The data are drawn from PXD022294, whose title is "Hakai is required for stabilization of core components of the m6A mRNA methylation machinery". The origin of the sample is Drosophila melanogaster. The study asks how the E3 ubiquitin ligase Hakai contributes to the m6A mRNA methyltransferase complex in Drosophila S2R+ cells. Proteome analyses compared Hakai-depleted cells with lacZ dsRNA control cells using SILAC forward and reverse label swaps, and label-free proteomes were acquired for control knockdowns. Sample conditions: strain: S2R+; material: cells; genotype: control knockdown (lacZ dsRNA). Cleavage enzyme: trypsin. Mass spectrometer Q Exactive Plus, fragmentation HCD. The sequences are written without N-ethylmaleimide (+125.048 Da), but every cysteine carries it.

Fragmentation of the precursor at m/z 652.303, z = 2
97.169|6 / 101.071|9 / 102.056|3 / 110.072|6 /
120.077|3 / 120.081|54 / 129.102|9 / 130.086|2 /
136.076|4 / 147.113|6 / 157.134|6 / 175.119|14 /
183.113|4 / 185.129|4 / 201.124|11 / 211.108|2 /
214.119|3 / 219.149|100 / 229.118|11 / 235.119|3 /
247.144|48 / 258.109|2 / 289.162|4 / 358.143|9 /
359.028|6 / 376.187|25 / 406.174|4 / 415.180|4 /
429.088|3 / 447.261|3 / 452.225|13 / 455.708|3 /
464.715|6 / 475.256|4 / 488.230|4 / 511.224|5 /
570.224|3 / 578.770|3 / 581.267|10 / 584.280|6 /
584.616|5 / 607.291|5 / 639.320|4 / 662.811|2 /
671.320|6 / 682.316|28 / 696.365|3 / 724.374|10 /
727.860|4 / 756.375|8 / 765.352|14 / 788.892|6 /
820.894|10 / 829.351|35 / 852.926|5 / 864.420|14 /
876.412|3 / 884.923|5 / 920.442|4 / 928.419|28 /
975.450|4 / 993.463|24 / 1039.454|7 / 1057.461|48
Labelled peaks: y1 +R = 175.119, y2 +N = 289.162, y3 +Y = 452.225, y4 +E = 581.267, y5 +T = 682.316, y6 +M(ox) = 829.351, y6²⁺ = 415.180, y7 +V = 928.419, y7²⁺ = 464.715, y8 +E = 1057.461, y9²⁺ +V = 578.770, b2 +FV = 247.144, b3 +E = 376.187, b4 +V = 475.256, y6-CH4SO = 765.352, y6-H2O²⁺ = 406.174, y7-CH4SO = 864.420, y7-H2O²⁺ = 455.708, y8-CH4SO = 993.463, y8-H2O = 1039.454, a2 = 219.149, a4 = 447.261, internal VE-CO = 201.124, internal VE-H2O = 211.108, internal VE = 229.118, imm. E = 102.056, imm. F = 120.081, imm. Y = 136.076
Sequences that fit:
1. FVEVM(ox)TEYNR (99%)
Monoisotopic mass: 1302.5914 Da
Matched intensity: 74%
Cleavages seen: 9 of 9
Taxon: Drosophila melanogaster
Precursor neutral mass: 1302.591 Da